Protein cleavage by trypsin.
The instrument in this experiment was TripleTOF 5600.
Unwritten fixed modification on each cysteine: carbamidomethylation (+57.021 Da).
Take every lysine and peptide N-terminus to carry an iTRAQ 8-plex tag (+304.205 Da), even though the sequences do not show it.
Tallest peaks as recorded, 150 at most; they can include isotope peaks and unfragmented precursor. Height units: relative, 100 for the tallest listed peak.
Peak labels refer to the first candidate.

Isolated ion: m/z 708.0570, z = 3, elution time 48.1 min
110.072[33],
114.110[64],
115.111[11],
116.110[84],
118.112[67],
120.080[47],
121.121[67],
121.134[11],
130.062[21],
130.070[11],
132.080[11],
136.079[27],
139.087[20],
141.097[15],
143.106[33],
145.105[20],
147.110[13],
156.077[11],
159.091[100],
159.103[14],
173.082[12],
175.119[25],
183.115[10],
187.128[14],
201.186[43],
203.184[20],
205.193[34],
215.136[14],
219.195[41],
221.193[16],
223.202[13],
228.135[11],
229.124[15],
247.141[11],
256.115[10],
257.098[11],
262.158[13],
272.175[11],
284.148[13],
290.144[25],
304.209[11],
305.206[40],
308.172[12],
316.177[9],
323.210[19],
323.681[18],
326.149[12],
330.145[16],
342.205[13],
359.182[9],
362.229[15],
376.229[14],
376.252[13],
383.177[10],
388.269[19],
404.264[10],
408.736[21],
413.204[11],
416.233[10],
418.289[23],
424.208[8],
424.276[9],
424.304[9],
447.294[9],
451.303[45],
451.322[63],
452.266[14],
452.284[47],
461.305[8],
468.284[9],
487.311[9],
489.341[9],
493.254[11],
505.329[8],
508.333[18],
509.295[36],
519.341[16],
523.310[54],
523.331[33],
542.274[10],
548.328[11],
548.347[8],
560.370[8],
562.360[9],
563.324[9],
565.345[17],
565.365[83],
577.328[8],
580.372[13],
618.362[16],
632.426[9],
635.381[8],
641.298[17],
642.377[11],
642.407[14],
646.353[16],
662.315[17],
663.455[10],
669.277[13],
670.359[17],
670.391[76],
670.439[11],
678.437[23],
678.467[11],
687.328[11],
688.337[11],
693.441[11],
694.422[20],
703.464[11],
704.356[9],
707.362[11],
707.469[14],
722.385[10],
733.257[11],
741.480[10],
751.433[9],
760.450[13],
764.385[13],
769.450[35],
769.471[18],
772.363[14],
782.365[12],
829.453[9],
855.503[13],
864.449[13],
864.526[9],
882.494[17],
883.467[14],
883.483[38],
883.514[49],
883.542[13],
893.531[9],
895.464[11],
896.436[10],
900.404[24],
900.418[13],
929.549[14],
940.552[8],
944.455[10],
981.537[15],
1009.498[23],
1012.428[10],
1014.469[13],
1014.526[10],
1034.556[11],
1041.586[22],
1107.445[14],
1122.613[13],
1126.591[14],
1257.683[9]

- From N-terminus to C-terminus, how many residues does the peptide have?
  16 residues in total.

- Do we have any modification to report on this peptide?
  No, none to report.

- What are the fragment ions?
  H immonium: 110.072
reporter: 114.110
reporter: 115.111
reporter: 116.110
reporter: 118.112
reporter: 121.121
y1: 175.119
y2: 290.144
b3++: 323.681
y6-NH3++: 383.177
b5++: 408.736
b1: 452.284
b2: 509.295
b8-H2O++: 548.328
a3: 618.362
b3: 646.353
y5: 669.277
b12-NH3++: 769.450
y6: 782.365
y7: 895.464
b6: 929.549
y8: 1009.498

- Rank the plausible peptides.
  FGHLGLAINLITYDDR
Probability correct: 0.99

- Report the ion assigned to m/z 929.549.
  m/z 929.549: b6, the first 6 residues (FGHLGL), charge 1+.